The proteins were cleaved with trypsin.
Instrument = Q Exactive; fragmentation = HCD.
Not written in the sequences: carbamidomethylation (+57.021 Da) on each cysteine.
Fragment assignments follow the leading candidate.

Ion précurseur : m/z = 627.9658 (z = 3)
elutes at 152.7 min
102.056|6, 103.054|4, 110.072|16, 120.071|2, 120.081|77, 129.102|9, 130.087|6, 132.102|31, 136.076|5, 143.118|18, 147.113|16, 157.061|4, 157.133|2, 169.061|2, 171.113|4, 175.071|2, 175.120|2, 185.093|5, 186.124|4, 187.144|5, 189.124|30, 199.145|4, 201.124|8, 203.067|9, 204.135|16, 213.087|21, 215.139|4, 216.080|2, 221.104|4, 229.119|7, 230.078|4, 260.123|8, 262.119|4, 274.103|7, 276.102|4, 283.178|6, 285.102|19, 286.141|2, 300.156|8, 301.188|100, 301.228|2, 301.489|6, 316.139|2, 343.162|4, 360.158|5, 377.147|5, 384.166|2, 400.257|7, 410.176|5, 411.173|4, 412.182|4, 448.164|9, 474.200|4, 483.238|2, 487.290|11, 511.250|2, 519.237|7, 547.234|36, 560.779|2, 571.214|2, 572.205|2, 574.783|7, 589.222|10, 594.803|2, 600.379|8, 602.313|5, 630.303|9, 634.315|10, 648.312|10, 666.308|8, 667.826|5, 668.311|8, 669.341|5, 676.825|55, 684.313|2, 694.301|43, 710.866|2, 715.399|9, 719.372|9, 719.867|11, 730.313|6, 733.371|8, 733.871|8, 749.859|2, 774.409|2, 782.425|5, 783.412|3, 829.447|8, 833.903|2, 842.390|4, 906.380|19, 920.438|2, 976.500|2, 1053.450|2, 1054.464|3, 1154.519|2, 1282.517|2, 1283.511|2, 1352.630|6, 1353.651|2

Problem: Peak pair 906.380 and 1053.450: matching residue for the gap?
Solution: A gap of 147.070 fits phenylalanine (F), residue mass 147.068.

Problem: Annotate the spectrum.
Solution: 147.113 y1 +K, 204.135 y2 +G, 301.188 y3 +P, 400.257 y4 +V, 487.290 y5 +S, 600.379 y6 +L, 715.399 y7 +D, 829.447 y8 +N, 976.500 y9 +F, 594.803 y11++ +PD, 285.102 b2 +HM[Oxidation], 448.164 b3 +Y, 547.234 b4 +V, 694.301 b5 +F, 906.380 b7 +PD, 1053.450 b8 +F, 1282.517 b10 +ND, 129.102 y1-H2O, 130.087 y1-NH3, 186.124 y2-H2O, 283.178 y3-H2O, 221.104 b2-CH4SO, 384.166 b3-CH4SO, 483.238 b4-CH4SO, 630.303 b5-CH4SO, 842.390 b7-CH4SO, 519.237 a4, 666.308 a5, 185.093 int PD-CO, 201.124 int LS, 213.087 int PD, 229.119 int DL, 230.078 int ND, 262.119 int FN, 343.162 int NDL, 360.158 int FPD, 377.147 int DFN, 410.176 int M[Oxidation]YV, 474.200 int PDFN, 589.222 int PDFND, 110.072 immonium H, 120.081 immonium F, 136.076 immonium Y, 1283.511 b10 iso1

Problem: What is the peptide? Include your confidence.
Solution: HM[Oxidation]YVFPDFNDLSVPGK
Assignment confidence: 0.99
Alternative assignments: none

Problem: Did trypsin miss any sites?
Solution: There are none.

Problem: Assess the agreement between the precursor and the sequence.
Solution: Compared with the calculated m/z (627.9662), the error amounts to -0.6 ppm.

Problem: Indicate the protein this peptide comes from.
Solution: Endoplasmic reticulum resident protein 44 (ERP44, A0A8V0XZJ3, Gallus gallus), residues 327 to 342.

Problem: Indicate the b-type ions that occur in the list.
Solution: b2, b3, b4, b5, b7, b8 and b10.